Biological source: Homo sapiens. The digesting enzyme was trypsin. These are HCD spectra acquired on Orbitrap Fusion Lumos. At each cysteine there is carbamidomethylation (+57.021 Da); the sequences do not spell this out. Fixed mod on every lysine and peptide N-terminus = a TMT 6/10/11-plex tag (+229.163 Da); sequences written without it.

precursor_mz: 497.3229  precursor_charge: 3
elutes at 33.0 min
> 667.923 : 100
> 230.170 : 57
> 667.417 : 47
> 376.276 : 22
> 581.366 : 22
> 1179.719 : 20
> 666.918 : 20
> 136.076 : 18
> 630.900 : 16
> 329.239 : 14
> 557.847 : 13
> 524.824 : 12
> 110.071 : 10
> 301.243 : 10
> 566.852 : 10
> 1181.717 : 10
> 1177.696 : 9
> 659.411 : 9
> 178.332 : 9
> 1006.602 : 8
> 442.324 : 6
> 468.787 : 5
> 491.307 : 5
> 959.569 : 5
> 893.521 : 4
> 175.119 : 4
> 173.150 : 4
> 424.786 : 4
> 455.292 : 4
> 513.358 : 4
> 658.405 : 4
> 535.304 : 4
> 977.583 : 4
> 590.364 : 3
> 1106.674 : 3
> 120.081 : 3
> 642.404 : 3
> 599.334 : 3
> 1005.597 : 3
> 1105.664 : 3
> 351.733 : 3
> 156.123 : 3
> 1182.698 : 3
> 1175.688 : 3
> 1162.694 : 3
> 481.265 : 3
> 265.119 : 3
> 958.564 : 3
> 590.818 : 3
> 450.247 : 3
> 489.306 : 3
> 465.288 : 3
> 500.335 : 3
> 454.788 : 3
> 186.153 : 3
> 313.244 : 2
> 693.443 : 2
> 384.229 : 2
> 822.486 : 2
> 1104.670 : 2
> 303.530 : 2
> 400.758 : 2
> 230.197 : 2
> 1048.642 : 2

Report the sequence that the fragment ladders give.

From precursor m/z 497.3229 and charge 3+, the neutral mass comes to 1488.947 Da.

y ladder as read from the C-terminus, with water plus a proton (19.018) as the base:
y1 376.276: +357.258 = K(+229.16)
y2 491.307: +115.031 = D
y ion 1048.642: +557.335 = a gap of unknown composition
How far from the last y ion to MH+? 441.31 = a gap that may be L/I + V, after taking off the terminal +229.16 (this step gives no order)

Here is the b series, read from the N-terminus and starting from a proton (1.007):
b1 329.239: +328.232 = V with the terminal +229.16
b2 442.324: +113.085 = L/I
b3 513.358: +71.034 = A
b4 642.404: +129.046 = E
Spacing between the final b ion and MH+ minus water: 829.54 = a gap of unknown composition

b 642.404 plus y 491.307 differs from the neutral mass plus two protons by 357.25 = K(+229.16)

The match is VIAEKDK (calculated mass 1488.948 Da). Note that the steps do not separate L from I.

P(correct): 0.99
Peak labels: [(376.28, "y1"), (491.31, "y2"), (424.79, "y3^2+"), (489.31, "y4^2+"), (1048.64, "y5"), (524.82, "y5^2+"), (581.37, "y6^2+"), (329.24, "b1"), (442.32, "b2"), (513.36, "b3"), (642.40, "b4"), (500.34, "b5^2+"), (557.85, "b6^2+"), (301.24, "a1"), (230.17, "intact tag")]